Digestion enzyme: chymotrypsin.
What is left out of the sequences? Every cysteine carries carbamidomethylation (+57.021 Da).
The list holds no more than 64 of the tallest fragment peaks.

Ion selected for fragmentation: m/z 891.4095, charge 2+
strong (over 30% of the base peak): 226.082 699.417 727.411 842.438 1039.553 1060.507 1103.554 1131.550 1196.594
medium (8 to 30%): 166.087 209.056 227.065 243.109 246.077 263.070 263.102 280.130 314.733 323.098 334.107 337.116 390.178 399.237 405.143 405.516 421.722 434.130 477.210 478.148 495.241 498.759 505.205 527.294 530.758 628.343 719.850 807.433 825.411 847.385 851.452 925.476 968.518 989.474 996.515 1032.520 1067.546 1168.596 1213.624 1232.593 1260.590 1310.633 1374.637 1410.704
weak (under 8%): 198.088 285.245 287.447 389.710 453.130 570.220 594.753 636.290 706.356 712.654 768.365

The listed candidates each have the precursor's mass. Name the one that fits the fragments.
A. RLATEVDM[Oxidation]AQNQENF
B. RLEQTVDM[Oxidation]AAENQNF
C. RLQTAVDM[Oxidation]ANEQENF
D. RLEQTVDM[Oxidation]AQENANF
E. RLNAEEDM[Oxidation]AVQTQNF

It's B: RLEQTVDM[Oxidation]AAENQNF. Count of matched b and y ions: 3 for A, 15 for B, 2 for C, 12 for D and 3 for E.

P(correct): 99%
Peak annotations:
  166.087 y1
  263.102 y2-17
  280.130 y2
  334.107 internal-DM[Oxidation]A
  390.178 y3-18
  399.237 b3
  405.143 internal-DM[Oxidation]AA
  421.722 b7^2+
  495.241 b8^2+
  505.205 y4-17
  527.294 b4
  530.758 b9^2+
  628.343 b5
  699.417 a6
  727.411 b6
  825.411 b7-17
  842.438 b7
  925.476 b8-64
  989.474 b8
  996.515 b9-64
  1032.520 a9
  1060.507 b9
  1067.546 b10-64
  1103.554 a10
  1131.550 b10
  1196.594 b11-64
  1232.593 a11
  1260.590 b11
  1310.633 b12-64
  1374.637 b12